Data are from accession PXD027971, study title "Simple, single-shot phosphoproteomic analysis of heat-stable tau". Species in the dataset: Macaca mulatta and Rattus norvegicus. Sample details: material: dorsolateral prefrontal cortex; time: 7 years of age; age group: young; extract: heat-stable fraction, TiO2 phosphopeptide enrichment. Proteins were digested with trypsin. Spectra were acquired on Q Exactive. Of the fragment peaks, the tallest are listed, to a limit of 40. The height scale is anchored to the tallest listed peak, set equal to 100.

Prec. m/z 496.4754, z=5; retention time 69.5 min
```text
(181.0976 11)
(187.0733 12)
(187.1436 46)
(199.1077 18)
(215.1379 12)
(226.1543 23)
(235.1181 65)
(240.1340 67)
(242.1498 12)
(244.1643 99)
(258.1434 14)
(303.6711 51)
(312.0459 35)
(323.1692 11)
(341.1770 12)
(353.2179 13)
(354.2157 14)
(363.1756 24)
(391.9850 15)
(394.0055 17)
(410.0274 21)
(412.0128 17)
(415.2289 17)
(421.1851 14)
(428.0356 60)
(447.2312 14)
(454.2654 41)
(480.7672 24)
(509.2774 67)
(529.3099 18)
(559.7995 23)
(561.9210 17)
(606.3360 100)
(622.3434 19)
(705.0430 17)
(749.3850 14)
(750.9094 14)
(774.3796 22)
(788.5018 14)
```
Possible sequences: {"EKTLLQKPHADVTGPEKPHQPK": "90%"}
Calculated mass: 2477.3391 Da
Mass error: +0.6 ppm
Observed mass: 2477.341 Da
What each peak is: 244.1643 (y2), 509.2774 (y4), 606.3360 (y5), 303.6711 (y5++), 480.7672 (y8++), 559.7995 (y10++), 258.1434 (b2), 454.2654 (b12+++), 226.1543 (y2-H2O), 354.2157 (y3-H2O), 240.1340 (b2-H2O), 341.1770 (b3-H2O), 529.3099 (b9-H2O++), 622.3434 (b11-H2O++), 750.9094 (b14-H2O++), 187.1436 (int TL-CO), 215.1379 (int TL), 235.1181 (int PH), 242.1498 (int LQ), 363.1756 (int PHQ), 421.1851 (int PHAD)